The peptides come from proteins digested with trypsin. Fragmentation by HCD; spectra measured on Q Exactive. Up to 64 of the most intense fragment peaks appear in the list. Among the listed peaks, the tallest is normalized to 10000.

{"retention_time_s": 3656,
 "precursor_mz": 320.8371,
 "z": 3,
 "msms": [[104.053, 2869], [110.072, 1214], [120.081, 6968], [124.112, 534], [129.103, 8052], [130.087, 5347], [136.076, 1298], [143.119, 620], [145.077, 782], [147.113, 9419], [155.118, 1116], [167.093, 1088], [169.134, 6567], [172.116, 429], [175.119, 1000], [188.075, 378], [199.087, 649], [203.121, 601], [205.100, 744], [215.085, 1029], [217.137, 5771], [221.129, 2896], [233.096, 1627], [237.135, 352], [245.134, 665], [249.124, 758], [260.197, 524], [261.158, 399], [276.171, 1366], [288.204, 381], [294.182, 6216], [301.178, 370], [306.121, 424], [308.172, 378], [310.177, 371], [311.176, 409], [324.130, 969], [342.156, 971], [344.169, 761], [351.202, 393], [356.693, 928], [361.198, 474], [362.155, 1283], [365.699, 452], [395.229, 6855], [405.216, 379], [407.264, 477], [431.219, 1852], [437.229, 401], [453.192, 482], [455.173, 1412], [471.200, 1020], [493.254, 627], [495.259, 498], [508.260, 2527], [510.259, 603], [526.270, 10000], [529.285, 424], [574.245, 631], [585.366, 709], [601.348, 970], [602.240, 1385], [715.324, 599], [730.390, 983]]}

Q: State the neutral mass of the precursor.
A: 959.489 Da, calculated as (m/z − 1.00728) × 3.

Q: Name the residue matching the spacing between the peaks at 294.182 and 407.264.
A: Gap 113.082: leucine or isoleucine (L/I), residue mass 113.084.

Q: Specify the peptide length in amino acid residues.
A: A total of 8 residues.

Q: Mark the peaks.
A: 147.113 = y1 +K, 294.182 = y2 +F, 407.264 = y3 +L, 601.348 = y5 +GH, 301.178 = y5²⁺, 730.390 = y6 +E, 365.699 = y6²⁺, 431.219 = y7²⁺ +M, 129.103 = y1-H2O, 130.087 = y1-NH3, 276.171 = y2-H2O, 356.693 = y6-H2O²⁺, 203.121 = a2, 306.121 = int EGH-H2O, 308.172 = int GHL, 324.130 = int EGH, 455.173 = int MEGH, 104.053 = M immonium, 110.072 = H immonium, 120.081 = F immonium

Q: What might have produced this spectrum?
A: {"VMEGHLFK": "99%"}

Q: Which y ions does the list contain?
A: y1, y2, y3, y5, y6 and y7.

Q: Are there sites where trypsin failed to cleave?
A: Missed sites: 0.